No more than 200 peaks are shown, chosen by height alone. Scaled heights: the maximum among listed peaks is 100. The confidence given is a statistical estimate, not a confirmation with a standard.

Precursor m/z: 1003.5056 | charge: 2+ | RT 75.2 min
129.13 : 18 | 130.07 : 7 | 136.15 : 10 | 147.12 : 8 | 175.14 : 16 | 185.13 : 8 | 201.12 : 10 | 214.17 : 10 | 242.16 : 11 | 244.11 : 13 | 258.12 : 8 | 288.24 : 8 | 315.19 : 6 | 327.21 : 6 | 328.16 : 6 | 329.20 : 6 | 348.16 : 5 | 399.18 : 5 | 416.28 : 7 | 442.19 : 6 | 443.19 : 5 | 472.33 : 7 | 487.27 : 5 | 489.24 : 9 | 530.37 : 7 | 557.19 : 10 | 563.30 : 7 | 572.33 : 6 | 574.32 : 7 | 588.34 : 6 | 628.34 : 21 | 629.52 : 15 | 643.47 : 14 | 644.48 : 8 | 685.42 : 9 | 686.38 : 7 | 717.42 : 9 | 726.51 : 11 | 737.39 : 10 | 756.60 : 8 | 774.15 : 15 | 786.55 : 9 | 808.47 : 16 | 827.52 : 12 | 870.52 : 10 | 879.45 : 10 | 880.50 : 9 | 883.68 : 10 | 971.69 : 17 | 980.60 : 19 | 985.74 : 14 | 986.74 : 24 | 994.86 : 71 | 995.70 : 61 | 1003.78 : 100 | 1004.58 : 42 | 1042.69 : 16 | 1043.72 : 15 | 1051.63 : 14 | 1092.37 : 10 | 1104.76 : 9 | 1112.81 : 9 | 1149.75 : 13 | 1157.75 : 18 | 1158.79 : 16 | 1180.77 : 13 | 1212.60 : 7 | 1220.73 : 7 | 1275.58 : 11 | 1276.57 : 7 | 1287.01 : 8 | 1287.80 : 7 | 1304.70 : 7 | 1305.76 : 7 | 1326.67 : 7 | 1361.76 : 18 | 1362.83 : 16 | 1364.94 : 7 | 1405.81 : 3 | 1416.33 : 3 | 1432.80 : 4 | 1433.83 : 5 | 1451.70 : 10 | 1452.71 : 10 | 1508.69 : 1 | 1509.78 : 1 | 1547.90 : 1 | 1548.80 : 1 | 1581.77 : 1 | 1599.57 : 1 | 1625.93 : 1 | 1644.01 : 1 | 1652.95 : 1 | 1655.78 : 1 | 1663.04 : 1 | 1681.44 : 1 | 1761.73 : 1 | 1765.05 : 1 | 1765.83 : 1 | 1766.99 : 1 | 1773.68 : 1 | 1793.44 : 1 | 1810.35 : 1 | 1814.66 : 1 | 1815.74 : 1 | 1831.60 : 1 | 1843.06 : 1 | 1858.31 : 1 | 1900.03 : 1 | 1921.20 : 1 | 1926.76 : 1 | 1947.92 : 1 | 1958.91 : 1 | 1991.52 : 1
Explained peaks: y1 at 175.14, a2 at 214.17, b2 at 242.16, y2 at 288.24, b3-H2O at 327.21, b3-NH3 at 328.16, y3-NH3 at 399.18, y3 at 416.28, b4-H2O at 442.19, y4 at 530.37, b5-NH3 at 557.19, b5 at 574.32, b6-NH3 at 628.34, y5 at 643.47, b7-NH3 at 685.42, y6 at 756.60, y14^2 at 774.15, y7 at 870.52, y8 at 971.69, prec-H2O^2 at 994.86, y9 at 1042.69, y10 at 1157.75, y10 13C at 1158.79, y11 at 1304.70, y11 13C at 1305.76, y12 at 1361.76, y12 13C at 1362.83, y13 at 1432.80
Peptide: QLCDNAGFDATNILNKLR
Confidence: 99%
Modified residues: none; Formula: C85H140N26O28S; Calculated mass: 2005.0051 Da; Precursor error: -4.2 ppm

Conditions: Derived from Mus musculus. The study examines the order of chromatin and transcription changes during X chromosome loss of activity, induced by doxycycline-driven Xist expression in female mouse embryonic stem cells. To find HDAC3 interaction partners, anti-FLAG immunoprecipitations from endogenously 3xFLAG-tagged HDAC3 cells were compared with untagged parental cells by label-free mass spectrometry, in five replicates each. Peptides were generated by digestion with trypsin. These are HCD spectra acquired on Orbitrap Fusion. Expect fragment mass errors of up to 0.5 m/z.